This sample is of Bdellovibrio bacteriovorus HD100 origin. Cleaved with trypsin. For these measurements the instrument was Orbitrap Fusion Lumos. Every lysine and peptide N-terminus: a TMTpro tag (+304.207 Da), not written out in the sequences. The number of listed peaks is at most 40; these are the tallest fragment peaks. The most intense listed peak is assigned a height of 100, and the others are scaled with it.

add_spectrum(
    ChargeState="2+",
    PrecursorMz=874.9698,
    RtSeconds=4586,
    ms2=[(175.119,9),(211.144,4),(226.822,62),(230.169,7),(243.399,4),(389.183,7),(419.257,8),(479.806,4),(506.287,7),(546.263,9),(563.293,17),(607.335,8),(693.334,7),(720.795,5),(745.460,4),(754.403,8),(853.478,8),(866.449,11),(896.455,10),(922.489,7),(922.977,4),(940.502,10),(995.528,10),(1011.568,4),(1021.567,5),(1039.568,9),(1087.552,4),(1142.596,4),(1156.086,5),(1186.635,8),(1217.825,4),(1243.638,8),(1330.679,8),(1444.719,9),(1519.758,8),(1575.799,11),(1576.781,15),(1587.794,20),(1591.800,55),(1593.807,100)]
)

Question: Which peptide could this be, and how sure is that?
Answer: NSTFVSVFPGAYR
Conf.: 99%
Also possible: none

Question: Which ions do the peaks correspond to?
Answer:
y(1)+	175.12
internal PGAY	389.18
b(1)+	419.26
b(2)+	506.29
y(5)-NH3+	546.26
y(5)+	563.29
b(3)+	607.34
y(6)-NH3+	693.33
b(4)+	754.40
b(5)+	853.48
precursor-NH3++	866.45
y(8)+	896.46
b(6)-H2O+	922.49
b(6)+	940.50
y(9)+	995.53
b(7)-H2O+	1021.57
b(7)+	1039.57
y(10)+	1142.60
b(8)+	1186.64
y(11)+	1243.64
y(12)+	1330.68

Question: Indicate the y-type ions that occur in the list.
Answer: y1, y5, y8, y9, y10, y11 and y12.

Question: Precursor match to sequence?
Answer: Calculated m/z: 874.9682; error: +1.8 ppm.